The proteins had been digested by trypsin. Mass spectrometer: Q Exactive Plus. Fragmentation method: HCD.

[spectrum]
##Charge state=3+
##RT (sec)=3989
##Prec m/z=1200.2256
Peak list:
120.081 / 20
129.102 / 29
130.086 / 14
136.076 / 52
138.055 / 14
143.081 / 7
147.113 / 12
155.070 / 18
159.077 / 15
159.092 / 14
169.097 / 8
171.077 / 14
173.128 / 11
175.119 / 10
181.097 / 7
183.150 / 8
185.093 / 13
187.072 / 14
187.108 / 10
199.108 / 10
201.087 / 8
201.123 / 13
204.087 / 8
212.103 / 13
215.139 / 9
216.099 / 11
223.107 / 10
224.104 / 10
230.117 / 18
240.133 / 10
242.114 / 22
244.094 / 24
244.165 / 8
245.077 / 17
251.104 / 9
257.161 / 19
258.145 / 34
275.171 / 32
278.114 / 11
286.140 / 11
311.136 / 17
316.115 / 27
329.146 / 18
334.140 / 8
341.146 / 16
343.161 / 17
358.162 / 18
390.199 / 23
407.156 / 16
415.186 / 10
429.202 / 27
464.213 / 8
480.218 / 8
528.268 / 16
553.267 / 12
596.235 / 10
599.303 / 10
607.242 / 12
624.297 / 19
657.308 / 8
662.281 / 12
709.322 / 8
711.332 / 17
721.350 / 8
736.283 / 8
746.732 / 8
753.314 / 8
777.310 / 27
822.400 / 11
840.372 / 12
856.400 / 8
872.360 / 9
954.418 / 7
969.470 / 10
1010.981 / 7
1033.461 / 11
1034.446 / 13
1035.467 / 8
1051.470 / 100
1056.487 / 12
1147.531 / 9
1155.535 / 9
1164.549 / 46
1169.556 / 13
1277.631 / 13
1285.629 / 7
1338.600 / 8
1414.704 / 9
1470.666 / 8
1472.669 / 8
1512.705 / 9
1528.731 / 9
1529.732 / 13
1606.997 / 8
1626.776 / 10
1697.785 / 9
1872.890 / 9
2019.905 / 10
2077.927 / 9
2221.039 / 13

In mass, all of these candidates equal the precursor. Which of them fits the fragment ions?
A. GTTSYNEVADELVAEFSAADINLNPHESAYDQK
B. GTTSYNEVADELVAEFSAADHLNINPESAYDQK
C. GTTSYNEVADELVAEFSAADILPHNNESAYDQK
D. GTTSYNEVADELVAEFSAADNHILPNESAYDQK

D, which is GTTSYNEVADELVAEFSAADNHILPNESAYDQK. Matches (b and y ions) = 15 for A, 17 for B, 16 for C and 20 for D.

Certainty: 0.99
Marked peaks: 120.081 is Imm-F | 129.102 is y1-H2O | 130.086 is y1-NH3 | 136.076 is Imm-Y | 143.081 is AA internal | 147.113 is y1 | 159.077 is b2 | 187.072 is AD internal | 201.087 is AE internal | 212.103 is PN internal | 216.099 is NE-CO internal | 223.107 is SY-CO internal | 242.114 is b3-H2O | 244.094 is NE internal | 245.077 is DE internal | 251.104 is SY internal | 257.161 is y2-H2O | 258.145 is y2-NH3 | 275.171 is y2 | 278.114 is YN internal | 286.140 is VAD internal | 316.115 is ADE internal | 329.146 is b4-H2O | 341.146 is PNE internal | 343.161 is NEV internal | 358.162 is DEL internal | 390.199 is y3 | 407.156 is YNE internal | 415.186 is EVAD internal | 429.202 is ADEL internal | 480.218 is DNHI internal | 553.267 is y4 | 607.242 is b6-NH3 | 624.297 is y5 | 662.281 is PNESAY internal | 711.332 is y6 | 736.283 is b7-NH3 | 753.314 is b7 | 822.400 is y14^2 | 840.372 is y7 | 954.418 is y8 | 1033.461 is y9-H2O | 1034.446 is y9-NH3 | 1051.470 is y9 | 1147.531 is y10-NH3 | 1164.549 is y10 | 1277.631 is y11 | 1338.600 is y24^2 | 1414.704 is y12 | 1528.731 is y13 | 1529.732 is y13 13C | 1626.776 is y29^2 | 1697.785 is y15-NH3 | 1872.890 is y17 | 2019.905 is y18